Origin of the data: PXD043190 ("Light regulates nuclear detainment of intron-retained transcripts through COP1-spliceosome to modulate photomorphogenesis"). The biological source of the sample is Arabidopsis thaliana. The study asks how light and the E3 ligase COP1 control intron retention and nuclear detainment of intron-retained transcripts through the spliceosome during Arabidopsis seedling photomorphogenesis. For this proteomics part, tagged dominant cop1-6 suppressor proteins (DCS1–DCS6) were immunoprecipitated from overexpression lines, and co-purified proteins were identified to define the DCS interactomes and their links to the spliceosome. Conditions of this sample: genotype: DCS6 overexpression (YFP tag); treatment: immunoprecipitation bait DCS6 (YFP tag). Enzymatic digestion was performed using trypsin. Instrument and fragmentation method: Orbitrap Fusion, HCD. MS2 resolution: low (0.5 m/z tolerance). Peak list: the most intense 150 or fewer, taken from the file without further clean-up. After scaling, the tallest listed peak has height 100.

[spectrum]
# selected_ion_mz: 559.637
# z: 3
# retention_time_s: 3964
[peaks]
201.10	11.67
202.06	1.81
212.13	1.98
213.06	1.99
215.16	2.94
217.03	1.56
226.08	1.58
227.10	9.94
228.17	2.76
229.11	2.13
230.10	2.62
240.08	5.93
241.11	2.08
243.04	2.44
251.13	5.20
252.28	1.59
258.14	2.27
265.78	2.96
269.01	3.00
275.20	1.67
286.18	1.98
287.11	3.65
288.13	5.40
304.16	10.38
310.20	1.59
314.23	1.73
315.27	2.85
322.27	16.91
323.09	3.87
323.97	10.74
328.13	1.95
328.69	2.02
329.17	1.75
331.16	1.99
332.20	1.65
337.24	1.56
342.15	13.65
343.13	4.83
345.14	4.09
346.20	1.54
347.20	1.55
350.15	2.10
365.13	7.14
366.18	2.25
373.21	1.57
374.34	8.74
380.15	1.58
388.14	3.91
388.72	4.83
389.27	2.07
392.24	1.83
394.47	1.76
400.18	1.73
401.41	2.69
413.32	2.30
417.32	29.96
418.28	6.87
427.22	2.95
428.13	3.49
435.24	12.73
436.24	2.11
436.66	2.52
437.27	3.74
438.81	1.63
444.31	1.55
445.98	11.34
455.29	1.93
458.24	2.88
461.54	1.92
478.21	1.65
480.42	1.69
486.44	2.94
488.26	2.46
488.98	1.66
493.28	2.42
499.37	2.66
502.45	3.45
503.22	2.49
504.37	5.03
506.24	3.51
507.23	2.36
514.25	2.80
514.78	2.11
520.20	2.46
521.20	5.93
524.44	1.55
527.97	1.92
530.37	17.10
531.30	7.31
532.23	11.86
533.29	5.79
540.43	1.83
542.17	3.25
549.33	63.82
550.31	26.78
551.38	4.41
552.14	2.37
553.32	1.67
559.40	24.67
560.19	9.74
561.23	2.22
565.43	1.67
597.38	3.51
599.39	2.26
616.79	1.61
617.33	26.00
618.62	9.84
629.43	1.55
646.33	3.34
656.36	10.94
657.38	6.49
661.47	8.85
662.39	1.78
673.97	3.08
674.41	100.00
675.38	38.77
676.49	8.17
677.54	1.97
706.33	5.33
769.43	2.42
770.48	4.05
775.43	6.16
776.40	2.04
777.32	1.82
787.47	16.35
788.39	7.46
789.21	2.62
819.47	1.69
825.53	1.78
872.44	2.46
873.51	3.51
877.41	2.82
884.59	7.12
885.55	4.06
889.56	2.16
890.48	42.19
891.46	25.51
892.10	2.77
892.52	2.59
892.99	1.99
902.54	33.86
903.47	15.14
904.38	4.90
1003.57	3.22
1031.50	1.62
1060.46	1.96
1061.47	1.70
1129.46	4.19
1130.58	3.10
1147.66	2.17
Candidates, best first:
- AIHLNPEDLGSLIER, confident, 99%
Modified residues: none
Theoretical neutral mass: 1675.8893 Da
Bond coverage: 10 of 14
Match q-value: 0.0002
Cleavage: one end was not made by the enzyme
Residues the ladder does not order: A1-H3, E14-R15
Matched peaks:
- y2, 304.16
- y4, 530.37
- y5, 617.33
- y6, 674.41
- y7, 787.47
- y8, 902.54
- b3, 322.27
- b4, 435.24
- b5, 549.33
- b6, 646.33
- b6^2, 323.97
- b7, 775.43
- b8, 890.48
- b8^2, 445.98
- b9, 1003.57
- b11, 1147.66
- y5-H2O, 599.39
- y6-H2O, 656.36
- b5-NH3, 532.23
- y3 or b4-H2O, 417.32
- b4 isotope, 436.24
- b5 isotope, 550.31
- y6 isotope, 675.38
- b7 isotope, 776.40
- y7 isotope, 788.39
- b8 isotope, 891.46
- y8 isotope, 903.47